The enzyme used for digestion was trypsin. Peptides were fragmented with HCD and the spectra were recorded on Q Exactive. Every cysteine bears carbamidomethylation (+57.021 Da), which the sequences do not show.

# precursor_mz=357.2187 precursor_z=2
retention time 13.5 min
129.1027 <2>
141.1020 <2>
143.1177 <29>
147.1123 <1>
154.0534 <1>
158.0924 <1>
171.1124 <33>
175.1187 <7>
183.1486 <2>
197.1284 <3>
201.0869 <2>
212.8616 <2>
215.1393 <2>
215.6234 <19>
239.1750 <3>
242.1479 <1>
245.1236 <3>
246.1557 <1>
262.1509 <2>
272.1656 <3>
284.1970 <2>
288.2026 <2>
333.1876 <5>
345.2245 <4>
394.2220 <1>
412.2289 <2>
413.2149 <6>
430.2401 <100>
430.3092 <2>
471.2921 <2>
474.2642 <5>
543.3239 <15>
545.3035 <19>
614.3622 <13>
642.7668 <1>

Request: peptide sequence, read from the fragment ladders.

The precursor ion (m/z 357.2187, charge 2+) has a neutral mass of 712.423 Da.

The y series goes from the C-terminus, and its starting value is water plus a proton (19.018):
y1 175.1187: +156.1009 = R
y2 262.1509: +87.0322 = S
y3 333.1876: +71.0367 = A
y4 430.2401: +97.0525 = P
y5 543.3239: +113.0838 = L/I
y6 614.3622: +71.0383 = A
MH+ - last y ion: 99.07 = V

b ladder, starting at 1.007 for a proton, read from the N-terminus:
b2 171.1124: +170.1051 = maybe A + V, or G + L/I; order not shown
b3 284.1970: +113.0846 = L/I

The matched sequence, VAIPASR, has a theoretical mass of 712.423 Da. The ladders do not distinguish L from I.

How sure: confident, 99%
Peak labels:
  143.1177 a(2)
  158.0924 y(1)-NH3
  171.1124 b(2)
  175.1187 y(1)
  215.6234 y(4)²⁺
  245.1236 y(2)-NH3
  262.1509 y(2)
  272.1656 y(5)²⁺
  284.1970 b(3)
  333.1876 y(3)
  412.2289 y(4)-H2O
  413.2149 y(4)-NH3
  430.2401 y(4)
  543.3239 y(5)
  614.3622 y(6)